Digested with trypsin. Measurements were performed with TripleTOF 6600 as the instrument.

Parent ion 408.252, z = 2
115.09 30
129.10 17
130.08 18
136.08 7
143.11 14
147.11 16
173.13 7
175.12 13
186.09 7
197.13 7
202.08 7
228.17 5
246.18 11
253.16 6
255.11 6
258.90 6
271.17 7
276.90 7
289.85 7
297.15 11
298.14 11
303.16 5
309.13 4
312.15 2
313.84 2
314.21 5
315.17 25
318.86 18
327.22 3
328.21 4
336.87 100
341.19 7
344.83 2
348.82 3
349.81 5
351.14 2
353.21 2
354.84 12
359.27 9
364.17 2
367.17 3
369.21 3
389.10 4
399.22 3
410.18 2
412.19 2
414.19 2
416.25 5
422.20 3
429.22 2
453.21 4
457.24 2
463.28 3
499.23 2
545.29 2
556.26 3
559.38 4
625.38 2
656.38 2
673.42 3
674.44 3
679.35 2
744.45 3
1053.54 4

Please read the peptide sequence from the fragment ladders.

Taking the precursor at m/z 408.252 with its charge of 2+, we get a neutral mass of 814.489 Da.

The y ladder begins at 19.018 (water plus a proton) and is read from the C-terminus:
y1 147.11: +128.09 = K
y2 246.18: +99.07 = V
y3 359.27: +113.09 = L/I
y5 559.38: +200.11 = possibly L/I + S, or T + V
y6 673.42: +114.04 = N
y7 744.45: +71.03 = A
Spacing between the final y ion and MH+: 71.05 = A

Sequence with mass gaps: AAN[200.11 Da]LVK. Read L as L or I.

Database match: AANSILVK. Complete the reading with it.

SI weighs 200.116, for the gap of 200.11.
Its calculated mass is 814.491 Da, and the precursor gives 814.489.

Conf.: 99%
Matched peaks: 147.11 [y1], 246.18 [y2], 359.27 [y3], 559.38 [y5], 673.42 [y6], 744.45 [y7], 457.24 [b5], 129.10 [y1-H2O], 228.17 [y2-H2O], 328.21 [y6-H2O(2+)], 115.09 [a2]